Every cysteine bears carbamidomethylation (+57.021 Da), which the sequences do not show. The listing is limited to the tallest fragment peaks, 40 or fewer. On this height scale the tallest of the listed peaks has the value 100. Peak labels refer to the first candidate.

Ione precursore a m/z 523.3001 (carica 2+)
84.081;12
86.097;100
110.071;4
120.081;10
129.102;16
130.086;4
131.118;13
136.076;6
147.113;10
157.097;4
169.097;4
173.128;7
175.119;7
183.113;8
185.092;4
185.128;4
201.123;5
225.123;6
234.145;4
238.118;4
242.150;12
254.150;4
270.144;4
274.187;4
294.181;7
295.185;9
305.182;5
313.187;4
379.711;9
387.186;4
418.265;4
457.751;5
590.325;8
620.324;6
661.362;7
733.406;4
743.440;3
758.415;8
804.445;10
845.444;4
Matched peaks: 147.113 = y1 +K; 234.145 = y2 +S; 305.182 = y3 +A; 418.265 = y4 +I; 620.324 = y6 +SD; 733.406 = y7 +I; 804.445 = y8 +A; 242.150 = b2 +IQ; 313.187 = b3 +A; 129.102 = y1-H2O; 130.086 = y1-NH3; 457.751 = y9-H2O^2+; 225.123 = b2-NH3; 173.128 = int(IS-CO); 183.113 = int(IS-H2O); 185.128 = int(AI); 201.123 = int(IS); 387.186 = int(AISD); 84.081 = Imm-K-NH3; 86.097 = Imm-L/I
Ranking:
#1 IQAISDIASK, 0.99
Precursor error: +3.9 ppm; Share of listed intensity explained: 66%; Cleavages seen: 7 of 9; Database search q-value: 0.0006; Protein: Ribonuclease J (rnj, A0A842YNI3); Order taken from the database: I1-Q2, S5-D6

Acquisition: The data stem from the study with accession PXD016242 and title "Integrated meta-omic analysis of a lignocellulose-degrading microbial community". Sample details: organism: SEM1b microbial consortium (Ruminiclostridium thermocellum, Coprothermobacter proteolyticus, Methanothermobacter thermautotrophicus and others); material: cells from culture; medium: spruce cellulose medium; time: 13 h. The proteins underwent trypsin digestion. MS2 spectra: HCD, acquired on Q Exactive.